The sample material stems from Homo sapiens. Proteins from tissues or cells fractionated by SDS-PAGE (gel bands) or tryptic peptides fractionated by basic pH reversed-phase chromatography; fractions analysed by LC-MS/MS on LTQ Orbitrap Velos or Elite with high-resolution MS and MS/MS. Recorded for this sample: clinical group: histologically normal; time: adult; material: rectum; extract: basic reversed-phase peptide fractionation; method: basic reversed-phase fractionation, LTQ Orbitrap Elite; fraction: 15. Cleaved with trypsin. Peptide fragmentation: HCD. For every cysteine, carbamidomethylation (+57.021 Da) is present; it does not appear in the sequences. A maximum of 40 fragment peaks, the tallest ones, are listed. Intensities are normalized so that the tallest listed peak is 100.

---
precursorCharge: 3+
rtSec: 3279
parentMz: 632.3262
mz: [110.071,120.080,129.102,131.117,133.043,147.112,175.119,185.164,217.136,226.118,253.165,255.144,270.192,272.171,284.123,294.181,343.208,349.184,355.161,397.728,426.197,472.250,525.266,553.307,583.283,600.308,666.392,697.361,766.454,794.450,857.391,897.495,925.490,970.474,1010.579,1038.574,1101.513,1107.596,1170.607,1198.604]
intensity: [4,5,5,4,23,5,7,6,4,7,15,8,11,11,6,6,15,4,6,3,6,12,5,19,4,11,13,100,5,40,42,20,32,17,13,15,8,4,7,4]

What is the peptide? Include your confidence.
IRPGELQMLCPQEAPR, probability 99%

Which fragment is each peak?
ion	m/z
y1	175.119
y2	272.171
y3	343.208
y4	472.250
y5	600.308
y6	697.361
y6²⁺	349.184
y7	857.391
y8	970.474
y9	1101.513
b2	270.192
b5	553.307
b6	666.392
b7	794.450
b7²⁺	397.728
b8	925.490
b9	1038.574
b10	1198.604
y2-NH3	255.144
y5-NH3	583.283
b2-NH3	253.165
a7	766.454
a8	897.495
a9	1010.579
a10	1170.607
internal PQ	226.118
internal PGE	284.123
internal PQE	355.161
internal PQEA	426.197
internal PGELQ	525.266
imm. C(cam)	133.043

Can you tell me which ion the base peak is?
It is y6 at m/z 697.361: the last 6 residues (PQEAPR), charge 1+.

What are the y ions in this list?
y1, y2, y3, y4, y5, y6, y7, y8 and y9.